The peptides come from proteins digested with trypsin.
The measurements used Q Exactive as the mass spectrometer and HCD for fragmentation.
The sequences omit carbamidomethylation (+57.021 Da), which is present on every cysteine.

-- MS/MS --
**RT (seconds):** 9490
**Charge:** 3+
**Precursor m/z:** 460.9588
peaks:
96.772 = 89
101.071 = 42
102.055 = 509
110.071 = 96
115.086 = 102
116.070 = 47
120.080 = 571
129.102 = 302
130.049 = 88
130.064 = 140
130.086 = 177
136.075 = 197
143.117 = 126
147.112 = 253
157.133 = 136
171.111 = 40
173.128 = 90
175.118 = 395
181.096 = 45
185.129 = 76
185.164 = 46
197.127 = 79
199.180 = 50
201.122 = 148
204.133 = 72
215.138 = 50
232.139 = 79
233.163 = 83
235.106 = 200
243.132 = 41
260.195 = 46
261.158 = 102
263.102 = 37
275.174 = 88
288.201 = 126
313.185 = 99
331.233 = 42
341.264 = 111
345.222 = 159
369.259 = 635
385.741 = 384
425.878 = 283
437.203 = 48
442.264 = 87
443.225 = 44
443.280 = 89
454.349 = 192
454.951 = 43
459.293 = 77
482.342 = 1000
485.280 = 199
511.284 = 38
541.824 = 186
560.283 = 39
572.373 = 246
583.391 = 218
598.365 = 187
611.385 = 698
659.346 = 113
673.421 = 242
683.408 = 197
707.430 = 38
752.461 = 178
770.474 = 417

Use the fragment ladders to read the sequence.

Neutral mass 1379.855 Da (precursor m/z 460.9588, 3+).

We read the y series from the C-terminus, starting from water plus a proton (19.018):
y1 147.112: +128.094 = K
y2 260.195: +113.083 = L/I
y3 331.233: +71.038 = A
y4 459.293: +128.060 = Q
y5 572.373: +113.080 = L/I
y6 673.421: +101.048 = T
y7 770.474: +97.053 = P
Subtract the last y ion from the whole peptide (MH+): 610.39 = a gap, not read here

Reading the b ions from the N-terminus, with a proton (1.007) as the start:
b? 369.259: +368.252 = a gap, not read here
b? 482.342: +113.083 = L/I
b? 611.385: +129.043 = E

That gives {368.252}LEPTLQALK; these steps do not settle the rest. Read L as L or I.

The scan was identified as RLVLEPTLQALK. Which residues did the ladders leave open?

RLV accounts for the 368.252 gap (calc. 368.254).
Whole peptide: calculated 1379.850 Da, measured 1379.855.

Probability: 0.99
Peak identities:
y1: 147.112
y2: 260.195
y3: 331.233
y4: 459.293
y5: 572.373
y6: 673.421
y7: 770.474
y7^2+: 385.741
b3: 369.259
b4: 482.342
b5: 611.385
y1-H2O: 129.102
y1-NH3: 130.086
y4-NH3: 442.264
y7-H2O: 752.461
b4-NH3^2+: 233.163
a3: 341.264
a4: 454.349
a5: 583.391
p-H2O^3+: 454.951
internal-AL-CO: 157.133
internal-AL: 185.129
internal-TL-H2O: 197.127
internal-TL: 215.138
internal-LE: 243.132
internal-LQA: 313.185
internal-PTLQA: 511.284
Q immonium: 101.071
E immonium: 102.055